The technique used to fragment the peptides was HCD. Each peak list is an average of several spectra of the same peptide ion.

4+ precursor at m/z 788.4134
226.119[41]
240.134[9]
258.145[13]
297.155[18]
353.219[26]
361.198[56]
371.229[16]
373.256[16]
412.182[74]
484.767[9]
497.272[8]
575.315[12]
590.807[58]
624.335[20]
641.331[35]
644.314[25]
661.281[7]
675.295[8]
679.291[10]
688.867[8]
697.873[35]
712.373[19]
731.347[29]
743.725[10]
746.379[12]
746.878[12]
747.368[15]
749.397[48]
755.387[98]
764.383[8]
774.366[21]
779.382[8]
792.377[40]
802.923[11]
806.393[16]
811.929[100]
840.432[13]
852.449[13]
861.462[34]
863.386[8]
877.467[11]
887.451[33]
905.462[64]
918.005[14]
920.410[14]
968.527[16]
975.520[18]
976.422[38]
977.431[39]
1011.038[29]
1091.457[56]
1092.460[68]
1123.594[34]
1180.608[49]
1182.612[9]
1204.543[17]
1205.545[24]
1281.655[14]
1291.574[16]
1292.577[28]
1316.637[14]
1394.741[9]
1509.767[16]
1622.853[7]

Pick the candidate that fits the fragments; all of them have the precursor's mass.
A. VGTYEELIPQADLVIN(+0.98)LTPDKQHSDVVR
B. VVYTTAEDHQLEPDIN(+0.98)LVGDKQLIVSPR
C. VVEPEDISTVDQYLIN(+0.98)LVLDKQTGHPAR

Option A. Number of matched b and y ions: 27 for A, 2 for B and 0 for C.

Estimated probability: 99%
Marked peaks: 226.119 [int PQ] | 240.134 [b3-H2O] | 258.145 [b3] | 297.155 [int PQA] | 373.256 [y3] | 412.182 [int PQAD] | 484.767 [y8^2] | 575.315 [y5] | 590.807 [y10^2] | 624.335 [int PQADLV] | 641.331 [y11^2] | 661.281 [b6-H2O] | 679.291 [b6] | 688.867 [y12-H2O^2] | 697.873 [y12^2] | 712.373 [y6] | 746.379 [y13-H2O^2] | 746.878 [y13-NH3^2] | 747.368 [y13-NH3^2 13C] | 749.397 [y20^3] | 755.387 [y13^2] | 764.383 [a7] | 774.366 [b7-H2O] | 792.377 [b7] | 802.923 [y14-H2O^2] | 811.929 [y14^2] | 840.432 [y7] | 861.462 [y15^2] | 877.467 [a8] | 887.451 [b8-H2O] | 905.462 [b8] | 918.005 [y16^2] | 968.527 [y8] | 975.520 [y17^2] | 1011.038 [y18^2] | 1123.594 [y20^2] | 1180.608 [y10] | 1281.655 [y11] | 1316.637 [b12] | 1394.741 [y12] | 1509.767 [y13] | 1622.853 [y14]